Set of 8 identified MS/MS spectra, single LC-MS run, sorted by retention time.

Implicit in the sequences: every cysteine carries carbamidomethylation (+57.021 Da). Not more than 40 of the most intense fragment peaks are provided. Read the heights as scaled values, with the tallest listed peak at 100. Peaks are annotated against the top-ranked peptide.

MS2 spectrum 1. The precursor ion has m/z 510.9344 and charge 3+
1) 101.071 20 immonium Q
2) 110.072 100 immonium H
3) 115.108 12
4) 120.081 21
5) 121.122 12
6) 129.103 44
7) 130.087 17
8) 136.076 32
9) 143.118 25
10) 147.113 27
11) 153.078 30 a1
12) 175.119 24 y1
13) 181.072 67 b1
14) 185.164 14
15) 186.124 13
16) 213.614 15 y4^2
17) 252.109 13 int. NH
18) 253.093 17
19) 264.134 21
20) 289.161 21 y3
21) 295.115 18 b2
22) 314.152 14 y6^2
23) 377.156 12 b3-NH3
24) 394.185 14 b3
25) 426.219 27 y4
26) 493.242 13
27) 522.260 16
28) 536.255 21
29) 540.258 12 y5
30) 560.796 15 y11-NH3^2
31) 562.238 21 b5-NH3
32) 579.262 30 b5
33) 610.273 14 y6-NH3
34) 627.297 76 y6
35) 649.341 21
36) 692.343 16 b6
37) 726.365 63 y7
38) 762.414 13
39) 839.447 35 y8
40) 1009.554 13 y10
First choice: (carb)-HNVQGIIVSNHGGR, 99%
Chemical formula: C63H103N25O20
Backbone bonds with an ion: 12 of 13
Stretches of unproven order: none

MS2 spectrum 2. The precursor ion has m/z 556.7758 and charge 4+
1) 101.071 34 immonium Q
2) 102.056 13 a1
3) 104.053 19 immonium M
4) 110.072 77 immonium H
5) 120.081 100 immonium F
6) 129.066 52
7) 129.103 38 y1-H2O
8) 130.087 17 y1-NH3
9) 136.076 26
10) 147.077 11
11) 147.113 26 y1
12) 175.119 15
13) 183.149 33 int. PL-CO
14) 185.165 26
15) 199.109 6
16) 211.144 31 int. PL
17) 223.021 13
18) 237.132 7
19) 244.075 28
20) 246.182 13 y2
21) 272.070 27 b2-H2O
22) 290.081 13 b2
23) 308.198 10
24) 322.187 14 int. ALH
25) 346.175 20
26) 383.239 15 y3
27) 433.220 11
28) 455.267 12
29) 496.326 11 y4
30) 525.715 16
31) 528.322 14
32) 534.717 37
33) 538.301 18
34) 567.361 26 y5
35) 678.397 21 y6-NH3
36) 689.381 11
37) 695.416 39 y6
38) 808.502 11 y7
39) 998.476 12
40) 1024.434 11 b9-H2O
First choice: ECFSNHPLGMNQLQALHVK isolated at M+1, 90%
Chemical formula: C96H151N29O28S2
Backbone bonds with an ion: 8 of 18
Stretches of unproven order: E1-C2, F3-Q12

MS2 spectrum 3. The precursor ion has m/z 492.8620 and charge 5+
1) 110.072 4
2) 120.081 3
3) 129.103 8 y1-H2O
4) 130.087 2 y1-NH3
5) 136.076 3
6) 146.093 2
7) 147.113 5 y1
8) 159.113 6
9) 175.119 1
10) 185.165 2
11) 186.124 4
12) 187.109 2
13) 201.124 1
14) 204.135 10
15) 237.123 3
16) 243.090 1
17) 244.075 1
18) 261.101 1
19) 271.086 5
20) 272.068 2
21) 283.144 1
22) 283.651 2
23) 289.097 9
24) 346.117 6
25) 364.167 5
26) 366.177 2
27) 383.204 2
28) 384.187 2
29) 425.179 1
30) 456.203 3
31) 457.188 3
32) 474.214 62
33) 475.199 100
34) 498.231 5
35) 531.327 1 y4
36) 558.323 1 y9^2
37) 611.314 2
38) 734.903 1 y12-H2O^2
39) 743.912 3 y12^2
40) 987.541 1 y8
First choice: (ac)-M(ox)VNSNLASVEELKEIDVEVRK, 90%
Chemical formula: C104H178N28O38S
Backbone bonds with an ion: 5 of 20
Stretches of unproven order: M1-V9, E10-L12, E14-V17, E18-R20

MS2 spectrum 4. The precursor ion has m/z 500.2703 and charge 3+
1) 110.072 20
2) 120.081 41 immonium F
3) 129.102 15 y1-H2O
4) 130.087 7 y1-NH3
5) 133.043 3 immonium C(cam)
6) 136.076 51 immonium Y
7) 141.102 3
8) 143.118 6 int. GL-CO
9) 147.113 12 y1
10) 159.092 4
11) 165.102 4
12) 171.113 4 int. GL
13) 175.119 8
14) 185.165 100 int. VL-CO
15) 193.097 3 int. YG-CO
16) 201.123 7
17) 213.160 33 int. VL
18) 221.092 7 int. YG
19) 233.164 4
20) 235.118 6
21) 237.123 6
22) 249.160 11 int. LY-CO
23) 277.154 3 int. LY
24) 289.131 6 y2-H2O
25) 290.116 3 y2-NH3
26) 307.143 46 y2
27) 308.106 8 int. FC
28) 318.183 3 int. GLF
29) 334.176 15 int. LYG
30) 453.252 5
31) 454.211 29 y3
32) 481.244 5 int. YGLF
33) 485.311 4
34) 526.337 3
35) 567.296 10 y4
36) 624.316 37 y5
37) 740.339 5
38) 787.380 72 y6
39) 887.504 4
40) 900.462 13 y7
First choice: (ac)-STLRVLYGLFCK, 90%
Chemical formula: C69H111N17O18S
Backbone bonds with an ion: 7 of 11
Stretches of unproven order: S1-V5

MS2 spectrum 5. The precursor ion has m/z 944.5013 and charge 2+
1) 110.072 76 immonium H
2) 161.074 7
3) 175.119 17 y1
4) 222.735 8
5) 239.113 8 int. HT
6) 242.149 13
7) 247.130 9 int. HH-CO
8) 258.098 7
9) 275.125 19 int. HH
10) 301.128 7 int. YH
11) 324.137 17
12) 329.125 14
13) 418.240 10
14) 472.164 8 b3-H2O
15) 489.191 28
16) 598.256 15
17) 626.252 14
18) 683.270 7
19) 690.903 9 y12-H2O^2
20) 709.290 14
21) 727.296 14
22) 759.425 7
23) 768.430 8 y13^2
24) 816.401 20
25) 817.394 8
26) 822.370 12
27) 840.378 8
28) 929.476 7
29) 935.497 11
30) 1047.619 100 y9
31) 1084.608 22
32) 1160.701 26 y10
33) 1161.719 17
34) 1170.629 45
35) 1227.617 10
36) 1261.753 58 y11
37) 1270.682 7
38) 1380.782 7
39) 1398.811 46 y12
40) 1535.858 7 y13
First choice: (ac)-M(ox)YHHTIPVISLYSLR, 90%
Chemical formula: C87H134N22O23S
Backbone bonds with an ion: 6 of 14
Stretches of unproven order: M1-Y2, P7-L14

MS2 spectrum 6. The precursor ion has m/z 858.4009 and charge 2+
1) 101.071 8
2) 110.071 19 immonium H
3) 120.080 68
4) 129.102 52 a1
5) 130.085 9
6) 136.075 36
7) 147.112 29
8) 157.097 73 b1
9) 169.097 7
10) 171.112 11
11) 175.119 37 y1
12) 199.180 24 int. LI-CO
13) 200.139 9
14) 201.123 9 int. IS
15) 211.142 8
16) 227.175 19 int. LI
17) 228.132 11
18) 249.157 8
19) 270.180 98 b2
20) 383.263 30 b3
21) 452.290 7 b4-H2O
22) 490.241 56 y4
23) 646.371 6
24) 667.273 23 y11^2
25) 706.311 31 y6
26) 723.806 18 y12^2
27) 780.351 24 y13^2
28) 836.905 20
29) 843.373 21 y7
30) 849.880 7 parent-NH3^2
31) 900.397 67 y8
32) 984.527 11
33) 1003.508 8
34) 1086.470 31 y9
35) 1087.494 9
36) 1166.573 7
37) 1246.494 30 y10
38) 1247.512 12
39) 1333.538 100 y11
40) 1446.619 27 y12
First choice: (carb)-LLISCWGHSEPSMR, 99%
Chemical formula: C73H114N22O22S2
Backbone bonds with an ion: 10 of 13
Stretches of unproven order: S9-E10, P11-M13

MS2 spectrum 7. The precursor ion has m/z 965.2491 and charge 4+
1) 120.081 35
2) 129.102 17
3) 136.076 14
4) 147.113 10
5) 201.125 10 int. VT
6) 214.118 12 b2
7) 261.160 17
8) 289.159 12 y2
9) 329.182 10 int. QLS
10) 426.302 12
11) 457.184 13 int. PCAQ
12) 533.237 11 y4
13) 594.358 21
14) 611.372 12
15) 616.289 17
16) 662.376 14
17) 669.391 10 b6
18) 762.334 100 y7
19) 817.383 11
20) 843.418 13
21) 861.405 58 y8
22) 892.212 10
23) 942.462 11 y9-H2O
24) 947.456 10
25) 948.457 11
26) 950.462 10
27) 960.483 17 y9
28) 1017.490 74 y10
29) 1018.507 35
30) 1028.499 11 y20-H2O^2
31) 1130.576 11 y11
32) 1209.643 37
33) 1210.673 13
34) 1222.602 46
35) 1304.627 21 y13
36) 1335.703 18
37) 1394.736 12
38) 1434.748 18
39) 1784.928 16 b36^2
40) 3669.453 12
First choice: VNVTVRPGLAMALSGSTEPCAQLSISSIGVVGTAEDNR isolated at M+1, 85% / none of these, 15%
Chemical formula: C161H274N48O57S2
Backbone bonds with an ion: 10 of 37
Stretches of unproven order: V1-N2, V3-R6, P7-I25, G32-A34, E35-D36, N37-R38

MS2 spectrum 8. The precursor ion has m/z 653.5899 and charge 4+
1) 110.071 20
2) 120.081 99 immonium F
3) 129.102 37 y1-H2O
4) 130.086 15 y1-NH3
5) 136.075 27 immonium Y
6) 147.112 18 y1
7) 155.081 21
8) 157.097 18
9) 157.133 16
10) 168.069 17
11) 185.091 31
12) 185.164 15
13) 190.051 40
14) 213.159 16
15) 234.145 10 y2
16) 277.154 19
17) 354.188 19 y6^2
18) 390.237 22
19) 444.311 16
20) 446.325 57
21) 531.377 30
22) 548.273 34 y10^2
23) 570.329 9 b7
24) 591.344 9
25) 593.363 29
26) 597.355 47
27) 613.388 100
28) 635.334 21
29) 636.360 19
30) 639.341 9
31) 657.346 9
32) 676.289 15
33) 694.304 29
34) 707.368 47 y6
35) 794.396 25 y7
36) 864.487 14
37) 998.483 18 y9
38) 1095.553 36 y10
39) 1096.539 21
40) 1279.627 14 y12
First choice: GGGSVVIVSSIAAFSPSPGFSPYNVSK, 90%
Chemical formula: C119H183N29O37
Backbone bonds with an ion: 8 of 26
Stretches of unproven order: G1-I7, V8-S15, P16-S17, G19-F20, P22-V25

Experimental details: The sample originates from Homo sapiens. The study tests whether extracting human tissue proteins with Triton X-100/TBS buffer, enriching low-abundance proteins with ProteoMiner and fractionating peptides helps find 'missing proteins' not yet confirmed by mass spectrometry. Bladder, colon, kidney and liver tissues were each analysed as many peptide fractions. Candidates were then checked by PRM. Sample details: material: liver tissue; method: LC-MS/MS, Q Exactive HF. Digestion was done with trypsin. Fragmentation method: HCD.